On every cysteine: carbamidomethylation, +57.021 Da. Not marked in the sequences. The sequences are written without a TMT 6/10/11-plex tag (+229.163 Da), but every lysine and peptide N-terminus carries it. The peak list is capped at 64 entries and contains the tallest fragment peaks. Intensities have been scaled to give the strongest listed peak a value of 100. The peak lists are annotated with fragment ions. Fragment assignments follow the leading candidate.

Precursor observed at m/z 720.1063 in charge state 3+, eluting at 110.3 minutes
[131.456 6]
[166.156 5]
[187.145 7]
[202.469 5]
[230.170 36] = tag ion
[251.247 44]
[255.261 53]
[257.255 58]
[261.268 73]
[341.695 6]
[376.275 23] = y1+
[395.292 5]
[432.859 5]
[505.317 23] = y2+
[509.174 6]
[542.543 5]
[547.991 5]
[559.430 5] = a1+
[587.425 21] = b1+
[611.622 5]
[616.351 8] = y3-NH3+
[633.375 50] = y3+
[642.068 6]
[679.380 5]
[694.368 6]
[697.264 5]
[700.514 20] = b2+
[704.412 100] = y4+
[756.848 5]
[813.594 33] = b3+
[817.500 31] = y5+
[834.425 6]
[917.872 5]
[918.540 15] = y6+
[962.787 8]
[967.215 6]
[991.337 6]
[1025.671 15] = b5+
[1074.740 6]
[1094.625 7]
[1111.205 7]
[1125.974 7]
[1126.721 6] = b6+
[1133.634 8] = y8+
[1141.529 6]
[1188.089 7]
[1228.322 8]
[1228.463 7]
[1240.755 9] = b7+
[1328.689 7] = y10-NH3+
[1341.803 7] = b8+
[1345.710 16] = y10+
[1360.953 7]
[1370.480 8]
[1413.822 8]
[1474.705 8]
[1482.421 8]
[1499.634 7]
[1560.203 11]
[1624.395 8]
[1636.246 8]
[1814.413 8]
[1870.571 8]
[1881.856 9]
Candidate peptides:
- KILPDTNTIAQEK: secure
PTMs: only the fixed ones
Chemical formula: C88[13C]12H171N20[15N]3O28
Theoretical neutral mass: 2157.2978 Da
Matched intensity: 47%
Backbone bonds with an ion: 11 of 12
Source protein: Thymosin beta (MGAL_10B004180, A0A8B6DGK5)
Position in protein: 73-85
Order not shown by the fragments: P4-D5

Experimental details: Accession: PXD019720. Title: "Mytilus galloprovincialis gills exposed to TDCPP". Sample: Mytilus galloprovincialis. The protease here was trypsin. Run on LTQ Orbitrap Elite.